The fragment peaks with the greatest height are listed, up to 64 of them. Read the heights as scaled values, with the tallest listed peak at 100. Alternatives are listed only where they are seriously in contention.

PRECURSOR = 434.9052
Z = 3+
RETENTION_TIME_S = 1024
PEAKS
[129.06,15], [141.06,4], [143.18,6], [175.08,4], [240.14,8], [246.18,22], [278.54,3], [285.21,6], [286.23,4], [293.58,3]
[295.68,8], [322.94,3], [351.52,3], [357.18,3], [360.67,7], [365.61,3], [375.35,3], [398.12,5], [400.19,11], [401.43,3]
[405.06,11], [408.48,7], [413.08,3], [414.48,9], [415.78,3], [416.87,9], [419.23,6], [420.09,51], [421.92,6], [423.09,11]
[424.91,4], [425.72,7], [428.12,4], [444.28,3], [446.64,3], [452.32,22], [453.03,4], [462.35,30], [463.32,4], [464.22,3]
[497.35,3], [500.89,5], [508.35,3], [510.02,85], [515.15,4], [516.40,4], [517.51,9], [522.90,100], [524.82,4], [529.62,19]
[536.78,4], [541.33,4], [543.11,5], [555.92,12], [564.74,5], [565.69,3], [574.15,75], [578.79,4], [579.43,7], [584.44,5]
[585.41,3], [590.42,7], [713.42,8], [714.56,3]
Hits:
1. [+57.0215]-VKDALEKSEAR, 0.80
2. VK[+57.0215]DALEKSEAR, 0.05
Assigned peaks, taking the likeliest candidate:
a1+: 129.06
y1+: 175.08
y2+: 246.18
b2+: 285.21
y5++: 295.68
b3+: 400.19
y7++: 416.87
y8++: 452.32
y4+: 462.35
y4+ M+1: 463.32
y9++: 510.02
b9++: 529.62
b10-H2O++: 555.92
y10++: 574.15
b5+: 584.44
y5+: 590.42
b6+: 713.42
b6+ M+1: 714.56

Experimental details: The material is from Mus musculus. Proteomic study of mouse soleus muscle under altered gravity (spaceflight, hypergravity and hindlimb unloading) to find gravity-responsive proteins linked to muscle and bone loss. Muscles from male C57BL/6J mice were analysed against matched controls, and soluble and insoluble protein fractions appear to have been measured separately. The digest was prepared with trypsin. MS instrument: LTQ Orbitrap Elite | fragmentation: CID. Fragments were measured at unit resolution, so match them within 0.5 m/z.